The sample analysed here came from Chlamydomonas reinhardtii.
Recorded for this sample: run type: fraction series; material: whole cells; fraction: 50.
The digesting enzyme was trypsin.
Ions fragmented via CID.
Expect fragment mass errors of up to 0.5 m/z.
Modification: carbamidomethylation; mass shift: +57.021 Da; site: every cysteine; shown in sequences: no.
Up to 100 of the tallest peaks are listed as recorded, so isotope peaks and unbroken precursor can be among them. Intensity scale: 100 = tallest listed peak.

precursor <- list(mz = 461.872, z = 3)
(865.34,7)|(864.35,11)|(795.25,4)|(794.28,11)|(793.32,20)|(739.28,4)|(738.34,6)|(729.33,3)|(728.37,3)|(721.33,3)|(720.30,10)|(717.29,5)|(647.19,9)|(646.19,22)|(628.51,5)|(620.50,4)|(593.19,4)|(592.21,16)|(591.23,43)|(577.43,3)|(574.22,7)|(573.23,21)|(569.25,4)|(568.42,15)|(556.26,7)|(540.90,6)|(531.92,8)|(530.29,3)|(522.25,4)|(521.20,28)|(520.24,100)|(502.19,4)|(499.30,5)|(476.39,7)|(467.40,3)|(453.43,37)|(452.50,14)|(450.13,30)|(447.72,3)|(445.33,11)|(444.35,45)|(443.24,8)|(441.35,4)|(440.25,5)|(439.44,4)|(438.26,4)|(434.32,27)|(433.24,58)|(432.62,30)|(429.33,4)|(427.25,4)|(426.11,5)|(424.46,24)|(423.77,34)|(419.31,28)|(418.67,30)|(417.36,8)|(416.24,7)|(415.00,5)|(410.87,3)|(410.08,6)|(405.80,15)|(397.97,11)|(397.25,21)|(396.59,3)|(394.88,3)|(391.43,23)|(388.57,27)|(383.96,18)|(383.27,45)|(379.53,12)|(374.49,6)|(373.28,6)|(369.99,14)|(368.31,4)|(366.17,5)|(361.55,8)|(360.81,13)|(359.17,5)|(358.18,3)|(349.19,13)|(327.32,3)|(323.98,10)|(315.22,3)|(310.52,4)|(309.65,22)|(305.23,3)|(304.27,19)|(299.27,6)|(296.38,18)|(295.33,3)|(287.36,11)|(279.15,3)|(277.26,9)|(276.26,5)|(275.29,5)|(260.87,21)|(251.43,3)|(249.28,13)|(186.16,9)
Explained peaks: 520.24 -> y4, 433.24 -> y3, 591.23 -> y5, 423.77 -> b7-H2O 2+, 432.62 -> b7 2+, 521.20 -> y4 isotope, 646.19 -> b5, 397.25 -> b6 2+, 793.32 -> b6, 304.27 -> y2, 296.38 -> y5 2+, 592.21 -> y5 isotope, 369.99 -> y6 2+, 794.28 -> b6 isotope, 864.35 -> b7, 323.98 -> b5 2+, 647.19 -> b5 isotope, 531.92 -> b9-H2O 2+, 443.24 -> y7 2+, 865.34 -> b7 isotope, 738.34 -> y6, 502.19 -> y4-H2O, 739.28 -> y6 isotope
Sequence: TEHMFFASEER
Match probability: 0.99
Formula: C60H86N16O20S
Theoretical neutral mass: 1382.5925 Da
Share of listed intensity explained: 39%
Bond coverage: 6 of 10
Species: Chlamydomonas reinhardtii